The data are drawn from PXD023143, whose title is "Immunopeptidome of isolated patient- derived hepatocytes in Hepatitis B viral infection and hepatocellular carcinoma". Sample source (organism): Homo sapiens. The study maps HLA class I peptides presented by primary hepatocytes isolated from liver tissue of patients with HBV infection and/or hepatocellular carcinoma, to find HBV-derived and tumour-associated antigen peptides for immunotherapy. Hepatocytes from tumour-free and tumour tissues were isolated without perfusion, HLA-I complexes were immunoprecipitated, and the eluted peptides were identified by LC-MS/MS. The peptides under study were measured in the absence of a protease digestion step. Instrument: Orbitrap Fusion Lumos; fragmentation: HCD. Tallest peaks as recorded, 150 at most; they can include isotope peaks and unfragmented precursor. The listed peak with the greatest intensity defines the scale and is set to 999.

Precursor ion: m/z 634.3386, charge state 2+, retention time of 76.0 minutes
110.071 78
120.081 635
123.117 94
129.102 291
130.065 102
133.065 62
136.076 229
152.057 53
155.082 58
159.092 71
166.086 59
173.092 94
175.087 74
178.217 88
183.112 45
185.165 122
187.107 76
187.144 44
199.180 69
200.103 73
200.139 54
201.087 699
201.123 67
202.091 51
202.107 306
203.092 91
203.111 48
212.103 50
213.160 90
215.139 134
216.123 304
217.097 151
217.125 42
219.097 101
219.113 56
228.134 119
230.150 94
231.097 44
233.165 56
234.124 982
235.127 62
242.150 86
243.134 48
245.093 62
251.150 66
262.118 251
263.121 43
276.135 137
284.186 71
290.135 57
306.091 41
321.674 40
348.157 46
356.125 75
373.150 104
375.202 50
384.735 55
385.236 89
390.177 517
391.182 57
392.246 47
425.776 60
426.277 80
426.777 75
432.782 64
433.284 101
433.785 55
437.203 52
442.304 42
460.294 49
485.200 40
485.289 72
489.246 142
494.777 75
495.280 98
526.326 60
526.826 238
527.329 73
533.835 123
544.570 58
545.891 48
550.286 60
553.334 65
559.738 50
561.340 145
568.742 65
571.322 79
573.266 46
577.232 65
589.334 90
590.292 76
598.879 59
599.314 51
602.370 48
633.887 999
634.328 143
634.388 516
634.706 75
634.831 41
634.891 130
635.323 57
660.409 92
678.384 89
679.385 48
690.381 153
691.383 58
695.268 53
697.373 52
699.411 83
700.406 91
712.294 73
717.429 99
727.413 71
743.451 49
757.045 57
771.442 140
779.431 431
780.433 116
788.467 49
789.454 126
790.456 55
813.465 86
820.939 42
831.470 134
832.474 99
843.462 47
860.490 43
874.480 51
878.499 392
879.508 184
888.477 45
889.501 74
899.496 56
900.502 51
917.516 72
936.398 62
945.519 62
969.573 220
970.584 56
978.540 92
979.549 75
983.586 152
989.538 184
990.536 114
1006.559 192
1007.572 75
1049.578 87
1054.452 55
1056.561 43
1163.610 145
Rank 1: NFQVTKLFAEA
Estimated probability: 0.99
Next best: none close
Monoisotopic mass: 1266.6608 Da
Bond coverage: 8 of 10
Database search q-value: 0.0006
Protein: Carbamoyl-phosphate synthase [ammonia], mitochondrial (CPS1, P31327)
Species: Homo sapiens
Annotated peaks: 120.081: immonium F, 183.112: internal VT-H2O, 200.139: internal QV-CO, 201.087: y_2-H2O+, 201.123: internal VT, 202.091: y_2-H2O+ isotope, 219.097: y_2+, 219.113: internal FA, 228.134: internal QV, 230.150: internal TK, 234.124: a_2+, 235.127: a_2+ isotope, 245.093: b_2-NH3+, 262.118: b_2+, 263.121: b_2+ isotope, 276.135: internal FQ, 290.135: y_3+, 348.157: internal FAE, 373.150: b_3-NH3+, 375.202: internal FQV, 390.177: b_3+, 391.182: b_3+ isotope, 437.203: y_4+, 442.304: internal VTKL, 460.294: internal KLFA, 489.246: b_4+, 494.777: y_9-H2O++, 550.286: y_5+, 573.266: b_5-NH3+, 590.292: b_5+, 678.384: y_6+, 679.385: y_6+ isotope, 779.431: y_7+, 780.433: y_7+ isotope, 813.465: b_7-H2O+, 831.470: b_7+, 832.474: b_7+ isotope, 860.490: y_8-H2O+, 878.499: y_8+, 879.508: y_8+ isotope, 978.540: b_8+, 979.549: b_8+ isotope, 989.538: y_9-NH3+, 990.536: y_9-NH3+ isotope, 1006.559: y_9+, 1049.578: b_9+